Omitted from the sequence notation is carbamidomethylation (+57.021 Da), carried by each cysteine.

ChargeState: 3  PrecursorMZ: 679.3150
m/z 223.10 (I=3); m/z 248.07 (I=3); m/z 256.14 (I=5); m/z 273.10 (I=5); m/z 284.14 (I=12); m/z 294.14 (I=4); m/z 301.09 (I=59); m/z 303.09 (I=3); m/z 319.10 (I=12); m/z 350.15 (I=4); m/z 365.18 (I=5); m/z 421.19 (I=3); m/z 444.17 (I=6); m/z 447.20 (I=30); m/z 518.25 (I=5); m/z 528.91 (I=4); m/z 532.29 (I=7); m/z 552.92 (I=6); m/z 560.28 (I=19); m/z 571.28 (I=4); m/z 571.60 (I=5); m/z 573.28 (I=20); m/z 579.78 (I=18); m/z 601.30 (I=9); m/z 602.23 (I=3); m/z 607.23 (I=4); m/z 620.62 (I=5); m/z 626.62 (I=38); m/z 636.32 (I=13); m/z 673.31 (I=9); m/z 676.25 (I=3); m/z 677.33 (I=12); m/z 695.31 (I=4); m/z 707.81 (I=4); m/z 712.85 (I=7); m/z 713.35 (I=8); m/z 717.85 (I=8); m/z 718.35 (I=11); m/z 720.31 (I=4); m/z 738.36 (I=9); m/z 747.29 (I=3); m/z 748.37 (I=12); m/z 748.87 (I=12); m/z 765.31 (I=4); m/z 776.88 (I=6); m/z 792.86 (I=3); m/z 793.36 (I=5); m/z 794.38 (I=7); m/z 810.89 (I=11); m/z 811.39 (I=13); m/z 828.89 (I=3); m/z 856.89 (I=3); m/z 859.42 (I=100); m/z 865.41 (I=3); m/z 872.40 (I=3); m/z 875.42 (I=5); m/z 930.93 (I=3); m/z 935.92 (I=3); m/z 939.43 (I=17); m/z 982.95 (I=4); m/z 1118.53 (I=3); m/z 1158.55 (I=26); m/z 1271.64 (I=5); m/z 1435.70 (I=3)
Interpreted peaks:
223.10,y2 +GF
294.14,y3 +A
365.18,y4 +A
601.30,y6 +HV
738.36,y7 +H
875.42,y8 +H
1158.55,y10 +PW
579.78,y10^2+
1271.64,y11 +L
636.32,y11^2+
717.85,y12^2+ +Y
810.89,y13^2+ +W
859.42,y14^2+ +P
573.28,y14^3+
939.43,y15^2+ +C
626.62,y15^3+
982.95,y16^2+ +S
319.10,b3 +ASC
602.23,b5 +PW
765.31,b6 +Y
935.92,b16^2+
301.09,b3-H2O
747.29,b6-H2O
673.31,prec-H2O^3+
256.14,internal PW-CO
284.14,internal PW
350.15,internal WY
421.19,internal PWH
444.17,internal CPW
447.20,internal PWY
560.28,internal PWYL
607.23,internal CPWY
695.31,internal PWHHH
794.38,internal PWHHHV
718.35,y12^2+ iso1
811.39,y13^2+ iso1
Sequence: ASCPWYLPWHHHVAAGF (confidence 99%)
Chemical formula: C98H126N26O21S; Monoisotopic mass: 2034.9312 Da; Mass error: -3.9 ppm; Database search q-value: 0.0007; Protein match: Gastric inhibitory polypeptide receptor (GIPR, P48546); Species: Homo sapiens; Measured neutral mass: 2034.923 Da; Order taken from the database: P8-W9, H12-V13

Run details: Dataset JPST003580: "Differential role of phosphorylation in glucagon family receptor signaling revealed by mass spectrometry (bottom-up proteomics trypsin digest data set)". Taxon: Homo sapiens. FreeStyle 293-F lysates; anti-FLAG (or streptavidin) enrichment on AssayMap Bravo; reduction, alkylation, trypsin/Lys-C digest; nanoElute C18 80 min gradient on timsTOF Pro, DDA-PASEF and DIA-PASEF; Mascot search and Skyline quantification. Sample details: strain: FreeStyle 293-F; material: cells; treatment: vehicle (DMSO); time: 10 min. Cleaved with trypsin.